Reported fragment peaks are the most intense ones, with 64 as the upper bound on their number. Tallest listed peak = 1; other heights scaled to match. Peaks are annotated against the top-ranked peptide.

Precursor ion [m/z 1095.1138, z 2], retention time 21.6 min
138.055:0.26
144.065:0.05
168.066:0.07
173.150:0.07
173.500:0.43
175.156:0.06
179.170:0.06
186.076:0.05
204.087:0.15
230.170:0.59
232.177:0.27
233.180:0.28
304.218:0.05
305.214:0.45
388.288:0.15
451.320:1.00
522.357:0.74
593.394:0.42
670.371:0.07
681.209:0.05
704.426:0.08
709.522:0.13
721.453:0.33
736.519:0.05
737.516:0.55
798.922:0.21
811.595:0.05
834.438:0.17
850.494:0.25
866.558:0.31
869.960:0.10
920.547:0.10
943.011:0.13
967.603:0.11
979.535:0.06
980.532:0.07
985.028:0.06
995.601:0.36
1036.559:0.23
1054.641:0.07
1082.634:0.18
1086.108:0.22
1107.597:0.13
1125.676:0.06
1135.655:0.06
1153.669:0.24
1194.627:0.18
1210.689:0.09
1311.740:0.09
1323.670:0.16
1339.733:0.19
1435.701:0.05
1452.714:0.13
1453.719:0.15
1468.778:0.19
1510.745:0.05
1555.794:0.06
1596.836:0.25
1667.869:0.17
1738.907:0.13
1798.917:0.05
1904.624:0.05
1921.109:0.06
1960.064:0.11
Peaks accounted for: 451.320 -> y1, 522.357 -> y2, 593.394 -> y3, 721.453 -> y4, 850.494 -> y5, 979.535 -> y6, 1036.559 -> y7, 1107.597 -> y8, 1194.627 -> y9, 1323.670 -> y10, 1452.714 -> y11, 737.516 -> b1, 866.558 -> b2, 995.601 -> b3, 1082.634 -> b4, 1153.669 -> b5, 1210.689 -> b6, 1339.733 -> b7, 670.371 -> b7(2+), 1468.778 -> b8, 1596.836 -> b9, 798.922 -> b9(2+), 1667.869 -> b10, 834.438 -> b10(2+), 1738.907 -> b11, 869.960 -> b11(2+), 704.426 -> y4-17, 1135.655 -> b5-18, 709.522 -> a1, 967.603 -> a3, 1054.641 -> a4, 1125.676 -> a5, 1311.740 -> a7, 1086.108 -> precursor-18(2+), 305.214 -> cleaved tag, 980.532 -> y6 M+1, 1453.719 -> y11 M+1
Peptide call: (tmtpro)-K(tmtpro)EESAGEEQAAK(tmtpro) [very strong, 99%]
Mods: a TMTpro tag on the N-terminus, a TMTpro tag on K1 and a TMTpro tag on K12
Monoisotopic mass: 2188.2157 Da
Precursor mass error: -1.2 ppm
Share of listed intensity explained: 71%
Bond coverage: 11 of 11
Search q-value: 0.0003
Taxon: Rattus norvegicus
Measured neutral mass: 2188.213 Da
Order taken from the database: none

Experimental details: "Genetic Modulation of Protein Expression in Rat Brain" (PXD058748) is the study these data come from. Organism of origin: Rattus norvegicus. Sample details: material: whole brain. Proteolytic enzyme: trypsin. Fragment spectra were generated by HCD and measured on Orbitrap Fusion.